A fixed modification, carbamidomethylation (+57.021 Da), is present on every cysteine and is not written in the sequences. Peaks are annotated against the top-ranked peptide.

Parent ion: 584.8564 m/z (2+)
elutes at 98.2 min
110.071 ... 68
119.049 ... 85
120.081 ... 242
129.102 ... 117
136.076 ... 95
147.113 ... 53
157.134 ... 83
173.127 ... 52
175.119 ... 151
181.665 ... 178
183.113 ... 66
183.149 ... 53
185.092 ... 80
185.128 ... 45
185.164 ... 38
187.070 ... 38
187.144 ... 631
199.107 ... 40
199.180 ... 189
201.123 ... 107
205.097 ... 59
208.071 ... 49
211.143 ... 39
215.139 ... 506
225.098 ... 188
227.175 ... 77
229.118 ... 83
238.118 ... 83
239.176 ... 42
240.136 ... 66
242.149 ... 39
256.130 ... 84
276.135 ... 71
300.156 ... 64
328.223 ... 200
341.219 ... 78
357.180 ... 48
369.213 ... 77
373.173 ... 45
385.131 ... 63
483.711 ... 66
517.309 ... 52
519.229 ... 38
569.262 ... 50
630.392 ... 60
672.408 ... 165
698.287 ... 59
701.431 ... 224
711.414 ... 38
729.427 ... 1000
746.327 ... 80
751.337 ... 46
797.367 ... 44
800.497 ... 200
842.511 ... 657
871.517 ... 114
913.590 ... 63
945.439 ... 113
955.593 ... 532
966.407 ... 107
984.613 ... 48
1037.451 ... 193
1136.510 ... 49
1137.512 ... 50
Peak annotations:
175.119 → y1
185.092 → b2
238.118 → b3-18
256.130 → b3
341.219 → a4
369.213 → b4
517.309 → y5
630.392 → y6
701.431 → y7
800.497 → y8
913.590 → y9
984.613 → y10
Top candidate: PSALVAIAALSR 90%
Chemical formula: C52H93N15O15; Theoretical neutral mass: 1167.6976 Da; Precursor mass error: +0.6 ppm; Matched intensity: 14%; From protein: Possible bifunctional enzyme long-chain acyl-CoA synthase and lipase (Rv1683, O33185); Protein's organism: Mycobacterium tuberculosis; Observed mass: 1167.698 Da; Residues whose order the peaks leave open: P1-S2, A8-S11

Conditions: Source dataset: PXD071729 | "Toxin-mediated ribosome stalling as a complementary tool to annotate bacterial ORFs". Source species: Mycobacterium tuberculosis H37Rv. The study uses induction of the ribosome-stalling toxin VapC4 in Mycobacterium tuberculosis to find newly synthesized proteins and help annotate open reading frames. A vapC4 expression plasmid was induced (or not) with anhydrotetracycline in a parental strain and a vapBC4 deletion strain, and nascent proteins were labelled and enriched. Proteolysis was carried out with trypsin. The instrument in this experiment was Orbitrap Eclipse.